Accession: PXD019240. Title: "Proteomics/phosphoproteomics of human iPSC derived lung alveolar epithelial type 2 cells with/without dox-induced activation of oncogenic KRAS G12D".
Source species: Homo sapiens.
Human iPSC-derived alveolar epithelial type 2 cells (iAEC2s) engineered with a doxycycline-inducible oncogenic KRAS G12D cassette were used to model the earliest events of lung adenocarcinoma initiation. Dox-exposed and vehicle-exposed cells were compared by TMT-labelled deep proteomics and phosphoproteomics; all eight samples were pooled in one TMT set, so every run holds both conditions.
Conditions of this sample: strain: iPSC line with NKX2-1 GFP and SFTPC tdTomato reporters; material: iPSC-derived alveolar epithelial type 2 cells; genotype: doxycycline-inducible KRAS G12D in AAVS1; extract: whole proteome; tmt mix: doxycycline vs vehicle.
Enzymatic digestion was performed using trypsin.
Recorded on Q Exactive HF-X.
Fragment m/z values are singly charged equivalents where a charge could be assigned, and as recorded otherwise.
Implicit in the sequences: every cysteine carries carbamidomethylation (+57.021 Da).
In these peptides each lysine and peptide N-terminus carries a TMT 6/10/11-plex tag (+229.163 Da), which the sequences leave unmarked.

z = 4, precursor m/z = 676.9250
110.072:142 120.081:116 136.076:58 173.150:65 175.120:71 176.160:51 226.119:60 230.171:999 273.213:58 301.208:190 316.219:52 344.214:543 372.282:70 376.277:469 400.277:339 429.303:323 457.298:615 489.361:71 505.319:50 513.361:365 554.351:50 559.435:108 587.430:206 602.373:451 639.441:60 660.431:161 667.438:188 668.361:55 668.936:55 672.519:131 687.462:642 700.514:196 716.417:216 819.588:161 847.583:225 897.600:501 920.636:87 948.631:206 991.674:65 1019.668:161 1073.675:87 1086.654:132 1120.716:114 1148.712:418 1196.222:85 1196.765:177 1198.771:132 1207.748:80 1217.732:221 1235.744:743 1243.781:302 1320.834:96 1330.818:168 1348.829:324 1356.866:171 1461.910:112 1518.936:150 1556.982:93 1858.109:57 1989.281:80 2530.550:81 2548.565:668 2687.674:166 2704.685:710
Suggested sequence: KLFTAESLIGLKNPEK (99%)
Formula: C114[13C]16H218N24[15N]4O32
Bond coverage: 15 of 15
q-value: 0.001
From protein: Coatomer subunit delta (ARCN1, P48444)
Position in protein: 336-351
Species: Homo sapiens
Peak identities: imm F = 120.081 | tag ion = 230.171 | y1 = 376.277 | y2 = 505.319 | a1 = 559.435 | b1 = 587.430 | y3 = 602.373 | a2 = 672.519 | b2 = 700.514 | y4 = 716.417 | a3 = 819.588 | b3 = 847.583 | a4 = 920.636 | b4 = 948.631 | a5 = 991.674 | b5 = 1019.668 | y5 = 1073.675 | a6 = 1120.716 | b6 = 1148.712 | a7 = 1207.748 | b7-H2O = 1217.732 | b7 = 1235.744 | y7 = 1243.781 | a8 = 1320.834 | b8-H2O = 1330.818 | b8 = 1348.829 | y8 = 1356.866 | b9 = 1461.910 | b10 = 1518.936 | y10 = 1556.982 | y13 = 1858.109 | b12 = 1989.281 | parent = 2704.685